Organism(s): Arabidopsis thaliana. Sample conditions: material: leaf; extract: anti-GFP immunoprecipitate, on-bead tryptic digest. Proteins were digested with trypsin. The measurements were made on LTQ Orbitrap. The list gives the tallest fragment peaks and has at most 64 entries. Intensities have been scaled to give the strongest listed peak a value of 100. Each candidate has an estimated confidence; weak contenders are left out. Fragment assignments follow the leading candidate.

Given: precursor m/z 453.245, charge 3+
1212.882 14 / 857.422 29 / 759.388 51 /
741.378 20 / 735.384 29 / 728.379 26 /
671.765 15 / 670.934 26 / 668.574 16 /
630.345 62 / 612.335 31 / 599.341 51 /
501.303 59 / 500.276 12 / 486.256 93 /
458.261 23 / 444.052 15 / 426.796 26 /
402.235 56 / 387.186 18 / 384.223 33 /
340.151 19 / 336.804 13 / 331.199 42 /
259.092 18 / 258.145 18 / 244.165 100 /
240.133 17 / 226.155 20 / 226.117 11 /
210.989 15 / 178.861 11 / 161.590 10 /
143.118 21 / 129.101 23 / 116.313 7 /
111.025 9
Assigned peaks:
mz,ion
244.165,y_2
331.199,y_3
402.235,y_4
501.303,y_5
630.345,y_6
759.388,y_7
258.145,b_2
387.186,b_3
486.256,b_4
599.341,b_5
728.379,b_6
857.422,b_7
129.101,y_1-H2O
226.155,y_2-H2O
384.223,y_4-H2O
612.335,y_6-H2O
741.378,y_7-H2O
240.133,b_2-H2O
458.261,a_4
259.092,int EE
ID: KEEVIEEVASPK 99%
PTMs: none | Molecular formula: C59H100N14O22 | Calculated monoisotopic mass: 1356.7137 Da | Share of listed intensity explained: 75% | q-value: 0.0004 | Stretches of unproven order: K1-E2, P11-K12